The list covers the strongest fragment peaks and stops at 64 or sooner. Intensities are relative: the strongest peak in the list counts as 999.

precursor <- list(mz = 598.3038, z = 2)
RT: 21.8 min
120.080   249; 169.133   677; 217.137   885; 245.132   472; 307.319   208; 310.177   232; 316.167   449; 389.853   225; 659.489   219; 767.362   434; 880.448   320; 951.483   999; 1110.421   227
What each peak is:
m/z 310.177: y2
m/z 767.362: y7
m/z 880.448: y8
m/z 951.483: y9
m/z 245.132: b2
m/z 316.167: b3
m/z 217.137: a2
Best hit: LMALGEDGVYK
Assignment confidence: 90%
Chemical formula: C53H86N12O17S
Precursor error: -2.0 ppm
Backbone bonds with an ion: 4 of 10
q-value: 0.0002
Protein match: Ribonuclease PH (rph, A0A4P9CBQ1)
Taxon: Eubacterium maltosivorans
Measured neutral mass: 1194.593 Da
Order not fixed by the main ion series: L1-M2, G5-V9, Y10-K11

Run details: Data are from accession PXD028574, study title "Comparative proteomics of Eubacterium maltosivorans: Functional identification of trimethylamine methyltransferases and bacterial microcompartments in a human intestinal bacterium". Organism of origin: Eubacterium maltosivorans. Recorded for this sample: material: cells; medium: basal medium with 2.5 g/L peptone and 2.5 g/L yeast extract; time: late exponential phase. Enzyme used for proteolysis: trypsin. The instrument was Orbitrap Exploris 480, and the fragmentation method was HCD.